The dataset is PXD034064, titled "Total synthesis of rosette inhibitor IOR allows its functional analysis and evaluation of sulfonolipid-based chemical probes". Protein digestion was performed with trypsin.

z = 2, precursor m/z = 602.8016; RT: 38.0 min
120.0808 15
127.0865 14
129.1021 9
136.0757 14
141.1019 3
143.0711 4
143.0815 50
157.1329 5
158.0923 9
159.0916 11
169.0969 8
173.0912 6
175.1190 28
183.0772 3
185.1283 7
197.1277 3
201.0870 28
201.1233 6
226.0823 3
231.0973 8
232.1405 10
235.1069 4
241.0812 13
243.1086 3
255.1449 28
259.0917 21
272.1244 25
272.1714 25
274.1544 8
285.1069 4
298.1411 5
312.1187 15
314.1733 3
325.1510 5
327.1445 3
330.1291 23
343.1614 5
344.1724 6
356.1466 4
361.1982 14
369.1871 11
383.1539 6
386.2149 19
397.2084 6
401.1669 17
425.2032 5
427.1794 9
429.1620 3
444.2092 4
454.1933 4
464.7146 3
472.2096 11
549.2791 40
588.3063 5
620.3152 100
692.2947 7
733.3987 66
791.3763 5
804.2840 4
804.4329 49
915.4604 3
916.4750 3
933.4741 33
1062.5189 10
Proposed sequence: AAEEAIAYNPR - 0.99
Precursor mass error: +0.2 ppm
Bond coverage: 9 of 10
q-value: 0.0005
Protein: Uncharacterized protein (PTSG_04319, F2U875)
Species: Salpingoeca rosetta
Observed mass: 1203.589 Da
Assignments: y5 at 620.3152 | y6 at 733.3987 | b2 at 143.0815 | y7 at 804.4329 | y4 at 549.2791 | y8 at 933.4741 | int AE at 201.0870 | y1 at 175.1190 | y2-NH3 at 255.1449 | y2 at 272.1714 | b3 at 272.1244 | int AEE at 330.1291 | int EE at 259.0917 | y3 at 386.2149 | b4 at 401.1669 | int AEE-H2O at 312.1187 | immonium Y at 136.0757 | int EE-H2O at 241.0812 | y3-NH3 at 369.1871 | y9 at 1062.5189 | y1-NH3 at 158.0923 | int EE-CO at 231.0973 | int AI at 185.1283 | int AE-CO at 173.0912 | b4-H2O at 383.1539 | int AI-CO at 157.1329 | int AY at 235.1069 | b5-H2O at 454.1933 | y8-H2O at 915.4604 | int EAI at 314.1733 | int AE-H2O at 183.0772